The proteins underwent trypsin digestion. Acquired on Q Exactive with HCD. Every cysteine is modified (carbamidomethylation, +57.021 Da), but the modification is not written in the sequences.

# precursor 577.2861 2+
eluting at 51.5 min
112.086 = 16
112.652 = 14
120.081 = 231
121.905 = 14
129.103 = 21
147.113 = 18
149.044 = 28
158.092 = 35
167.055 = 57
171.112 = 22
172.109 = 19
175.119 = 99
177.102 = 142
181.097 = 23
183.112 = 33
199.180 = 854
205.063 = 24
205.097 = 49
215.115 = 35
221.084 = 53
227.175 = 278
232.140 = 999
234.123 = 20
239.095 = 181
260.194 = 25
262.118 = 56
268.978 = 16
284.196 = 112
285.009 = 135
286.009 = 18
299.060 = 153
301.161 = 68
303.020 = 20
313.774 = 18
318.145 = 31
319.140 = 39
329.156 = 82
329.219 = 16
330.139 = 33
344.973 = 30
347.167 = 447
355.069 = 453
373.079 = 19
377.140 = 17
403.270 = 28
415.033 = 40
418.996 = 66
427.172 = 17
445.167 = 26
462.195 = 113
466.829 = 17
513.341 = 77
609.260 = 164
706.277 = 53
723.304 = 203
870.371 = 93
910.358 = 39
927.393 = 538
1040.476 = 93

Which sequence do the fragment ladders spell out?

The 2+ precursor at m/z 577.2861 corresponds to a neutral mass of 1152.558 Da.

y ladder, read from the C-terminal end, beginning with water plus a proton (19.018):
y1 175.119: +156.101 = R
y2 232.140: +57.021 = G
y3 347.167: +115.027 = possibly D
y4 462.195: +115.028 = D
y5 609.260: +147.065 = F
y6 723.304: +114.044 = N
y7 870.371: +147.067 = F
y8 927.393: +57.022 = G
y9 1040.476: +113.083 = L/I
Beyond the last y ion, up to the whole peptide (MH+): 113.09 = L/I

b fragments, read from the N-terminus, starting with one proton (1.007):
b2 227.175: +226.168 = possibly L/I + L/I
b3 284.196: +57.021 = G

Putting the steps together: LLGFNFD(115.027 Da)GR. This is not a full sequence. Mass does not tell L from I, so L stands for either.

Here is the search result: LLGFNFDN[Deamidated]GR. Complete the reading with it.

N[Deamidated] weighs 115.027, for the gap of 115.027.
Its calculated mass is 1152.556 Da, and the precursor gives 1152.558.

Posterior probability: 0.99
Peak annotations: 112.086 imm R-NH3, 120.081 imm F, 158.092 y1-NH3, 171.112 internal-LG, 175.119 y1, 177.102 internal-GF-CO, 199.180 a2, 205.097 internal-GF, 215.115 y2-NH3, 227.175 b2, 232.140 y2, 234.123 internal-FN-CO, 262.118 internal-FN, 284.196 b3, 319.140 internal-GFN, 329.156 y3-H2O, 330.139 y3-NH3, 347.167 y3, 427.172 y7-NH3^2+, 445.167 y4-NH3, 462.195 y4, 609.260 y5, 706.277 y6-NH3, 723.304 y6, 870.371 y7, 910.358 y8-NH3, 927.393 y8, 1040.476 y9